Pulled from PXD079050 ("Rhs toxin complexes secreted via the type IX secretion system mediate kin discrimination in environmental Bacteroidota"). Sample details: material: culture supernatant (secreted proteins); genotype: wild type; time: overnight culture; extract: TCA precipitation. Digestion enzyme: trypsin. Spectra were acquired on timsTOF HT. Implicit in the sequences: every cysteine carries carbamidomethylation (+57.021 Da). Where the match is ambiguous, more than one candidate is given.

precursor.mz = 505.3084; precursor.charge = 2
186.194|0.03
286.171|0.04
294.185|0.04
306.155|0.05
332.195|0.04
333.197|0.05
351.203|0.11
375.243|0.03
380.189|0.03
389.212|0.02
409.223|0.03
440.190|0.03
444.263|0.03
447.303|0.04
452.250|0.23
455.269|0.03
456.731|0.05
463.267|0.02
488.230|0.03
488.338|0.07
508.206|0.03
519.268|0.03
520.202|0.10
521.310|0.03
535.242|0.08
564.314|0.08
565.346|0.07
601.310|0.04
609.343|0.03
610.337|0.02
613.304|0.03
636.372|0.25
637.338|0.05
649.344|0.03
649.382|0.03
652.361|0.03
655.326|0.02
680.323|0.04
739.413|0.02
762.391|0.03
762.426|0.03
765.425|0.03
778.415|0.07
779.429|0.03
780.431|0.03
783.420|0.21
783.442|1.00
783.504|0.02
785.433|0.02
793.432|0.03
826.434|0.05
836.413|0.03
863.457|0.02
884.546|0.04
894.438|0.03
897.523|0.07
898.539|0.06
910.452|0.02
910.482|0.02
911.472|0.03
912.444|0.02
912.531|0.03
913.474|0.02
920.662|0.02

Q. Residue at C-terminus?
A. K, lysine.

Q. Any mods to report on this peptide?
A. Negative.

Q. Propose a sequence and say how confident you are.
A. ILFAITGFK (prob. 0.99)

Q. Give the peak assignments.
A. y2 (294.185); internal LFA (332.195); y3 (351.203); y4 (452.250); y6 (636.372); y7-H2O (765.425); y7 (783.442)

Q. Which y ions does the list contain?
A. y2, y3, y4, y6 and y7.

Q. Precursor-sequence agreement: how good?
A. The mass error is +1.4 ppm, as the calculated m/z is 505.3077.

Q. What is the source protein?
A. TlpA family protein disulfide reductase (D1632_17465, A0A3M7L803), residues 322 to 330; it is shared, with other genes numbering 1.